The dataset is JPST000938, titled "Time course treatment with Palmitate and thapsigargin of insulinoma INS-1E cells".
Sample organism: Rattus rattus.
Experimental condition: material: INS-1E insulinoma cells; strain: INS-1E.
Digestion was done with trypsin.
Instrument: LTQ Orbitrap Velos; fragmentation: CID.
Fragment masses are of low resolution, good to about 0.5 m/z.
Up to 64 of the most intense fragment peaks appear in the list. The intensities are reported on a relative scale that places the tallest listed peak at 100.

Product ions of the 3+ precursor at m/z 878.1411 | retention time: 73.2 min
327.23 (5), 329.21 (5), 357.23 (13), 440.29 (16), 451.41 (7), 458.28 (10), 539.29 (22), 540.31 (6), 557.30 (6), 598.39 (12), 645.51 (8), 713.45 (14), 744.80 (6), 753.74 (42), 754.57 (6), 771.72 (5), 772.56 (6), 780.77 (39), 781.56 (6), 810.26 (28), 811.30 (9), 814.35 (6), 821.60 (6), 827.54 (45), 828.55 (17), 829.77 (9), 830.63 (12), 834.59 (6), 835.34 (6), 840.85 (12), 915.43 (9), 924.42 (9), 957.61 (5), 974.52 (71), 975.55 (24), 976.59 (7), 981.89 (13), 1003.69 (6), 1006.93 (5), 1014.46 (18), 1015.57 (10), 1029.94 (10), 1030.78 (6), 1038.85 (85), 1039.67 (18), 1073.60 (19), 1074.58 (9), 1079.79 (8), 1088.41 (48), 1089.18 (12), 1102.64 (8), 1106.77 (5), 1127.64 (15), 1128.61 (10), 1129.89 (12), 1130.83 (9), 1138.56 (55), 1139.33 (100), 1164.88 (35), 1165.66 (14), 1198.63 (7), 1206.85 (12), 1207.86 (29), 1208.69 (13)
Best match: (+42.01)-ASGVTVNDEVIK(+304.21)VFNDM(+15.99)K(+304.21) (99%)
Modified residues: acetylation on the N-terminus, an iTRAQ 8-plex tag on K12, oxidation on M17 and an iTRAQ 8-plex tag on K18; Molecular formula: C101[13C]14H190N28[15N]2O37S; Theoretical neutral mass: 2631.4039 Da; Mass error: -0.9 ppm; Explained intensity: 66%; From protein: Cofilin 2, muscle (Predicted), isoform CRA_b (Cfl2, A6HBL2); Residues: 2-19
Fragment assignments: y12++ 1038.85, y5 974.52, y14++ 1138.56, y13++ 1088.41, y4 827.54, y7++ or y14-H2O+++ 753.74, b12++ 780.77, y16-H2O++ 1207.86, y8++ 810.26, y5 isotope 975.55, b6-H2O 539.29, y6 1073.60, b10 1014.46, y4 isotope 828.55, b5-H2O 440.29, b11 1127.64, y3 713.45, y11++ 981.89, b4 357.23, y14-H2O++ 1129.89, y17+++ 840.85, y2 598.39, b5 458.28, b10 isotope 1015.57, b11 isotope 1128.61, b9 915.43, y10++ 924.42, y6 isotope 1074.58, y1 451.41, b6 557.30, b6-H2O isotope 540.31, a4 329.21